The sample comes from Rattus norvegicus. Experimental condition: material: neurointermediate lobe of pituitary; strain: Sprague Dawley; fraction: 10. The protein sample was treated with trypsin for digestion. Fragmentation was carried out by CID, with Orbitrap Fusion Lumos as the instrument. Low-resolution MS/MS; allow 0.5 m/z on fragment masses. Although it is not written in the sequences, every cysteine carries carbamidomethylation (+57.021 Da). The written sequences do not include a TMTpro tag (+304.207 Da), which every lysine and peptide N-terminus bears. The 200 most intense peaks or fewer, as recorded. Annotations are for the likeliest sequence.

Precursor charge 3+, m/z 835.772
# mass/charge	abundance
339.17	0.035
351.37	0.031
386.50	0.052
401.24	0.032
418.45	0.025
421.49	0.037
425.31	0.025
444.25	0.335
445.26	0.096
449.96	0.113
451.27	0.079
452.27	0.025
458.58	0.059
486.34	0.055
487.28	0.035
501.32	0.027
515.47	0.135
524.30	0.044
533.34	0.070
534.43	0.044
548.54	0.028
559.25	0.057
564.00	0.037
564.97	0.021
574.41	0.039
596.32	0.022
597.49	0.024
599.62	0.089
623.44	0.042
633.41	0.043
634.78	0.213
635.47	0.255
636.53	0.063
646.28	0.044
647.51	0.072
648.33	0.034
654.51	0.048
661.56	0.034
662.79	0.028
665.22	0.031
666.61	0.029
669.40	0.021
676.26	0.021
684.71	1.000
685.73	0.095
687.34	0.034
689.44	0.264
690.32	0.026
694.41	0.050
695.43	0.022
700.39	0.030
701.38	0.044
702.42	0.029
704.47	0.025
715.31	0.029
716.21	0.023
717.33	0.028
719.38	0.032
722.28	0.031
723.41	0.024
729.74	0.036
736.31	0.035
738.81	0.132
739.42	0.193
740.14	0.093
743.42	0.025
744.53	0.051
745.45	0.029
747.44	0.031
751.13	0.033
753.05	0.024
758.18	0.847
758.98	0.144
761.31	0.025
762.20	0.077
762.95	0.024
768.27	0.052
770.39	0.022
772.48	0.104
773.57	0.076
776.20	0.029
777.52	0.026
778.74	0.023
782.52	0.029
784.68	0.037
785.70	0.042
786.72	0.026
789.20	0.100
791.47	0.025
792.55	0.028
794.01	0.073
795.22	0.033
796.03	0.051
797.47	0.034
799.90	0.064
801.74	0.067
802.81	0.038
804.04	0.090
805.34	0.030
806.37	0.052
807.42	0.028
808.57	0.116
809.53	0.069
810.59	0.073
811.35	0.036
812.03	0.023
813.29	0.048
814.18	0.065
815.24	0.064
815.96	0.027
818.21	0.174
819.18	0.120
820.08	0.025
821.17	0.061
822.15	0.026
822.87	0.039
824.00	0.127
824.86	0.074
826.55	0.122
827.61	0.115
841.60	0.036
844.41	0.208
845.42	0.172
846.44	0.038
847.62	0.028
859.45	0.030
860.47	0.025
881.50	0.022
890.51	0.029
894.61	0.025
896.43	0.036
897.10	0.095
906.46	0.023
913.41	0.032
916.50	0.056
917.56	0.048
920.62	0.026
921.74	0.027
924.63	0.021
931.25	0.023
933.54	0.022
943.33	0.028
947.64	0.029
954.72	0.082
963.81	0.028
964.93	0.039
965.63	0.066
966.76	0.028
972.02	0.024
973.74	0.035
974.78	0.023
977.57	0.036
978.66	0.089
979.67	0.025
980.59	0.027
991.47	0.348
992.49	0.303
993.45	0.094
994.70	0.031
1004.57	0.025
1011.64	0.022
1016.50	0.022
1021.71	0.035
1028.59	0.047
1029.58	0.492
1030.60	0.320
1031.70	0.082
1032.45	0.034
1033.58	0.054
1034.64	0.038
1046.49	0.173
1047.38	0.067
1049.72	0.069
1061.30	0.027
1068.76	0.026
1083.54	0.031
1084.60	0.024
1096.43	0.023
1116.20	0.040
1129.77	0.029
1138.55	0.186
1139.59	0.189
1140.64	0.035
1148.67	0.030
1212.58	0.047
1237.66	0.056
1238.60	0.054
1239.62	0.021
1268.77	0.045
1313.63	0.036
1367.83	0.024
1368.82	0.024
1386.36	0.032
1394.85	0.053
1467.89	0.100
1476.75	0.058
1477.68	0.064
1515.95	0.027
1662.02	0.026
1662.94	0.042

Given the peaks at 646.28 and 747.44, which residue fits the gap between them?
Gap 101.16: threonine (T), residue mass 101.05.

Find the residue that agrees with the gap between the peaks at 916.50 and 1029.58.
Between the peaks lies a gap of 113.08, matching leucine or isoleucine (L/I), for which the residue mass is 113.08.

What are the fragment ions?
mz,ion
444.25,y4
445.26,y4+i
515.47,b8(2+) or b2-H2O
533.34,b2
559.25,y5
634.78,b11(2+)
646.28,y6
684.71,b12(2+)
701.38,b4
738.81,y14(2+)
747.44,y7
758.18,b13(2+)
772.48,b5
824.00,y16(2+)
844.41,y8
916.50,b7
991.47,y9
1029.58,b8
1030.60,b8+i
1138.55,y10
1237.66,y11
1238.60,y11+i
1268.77,b11
1367.83,b12
1368.82,b12+i
1476.75,y14
1477.68,y14+i
1662.02,b14

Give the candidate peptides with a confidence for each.
LDPAASGLPAAVFFPTSDPGDR (confidence 99%)

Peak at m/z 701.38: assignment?
For m/z 701.38, the assignment is b4: the first 4 residues (LDPA), charge 1+.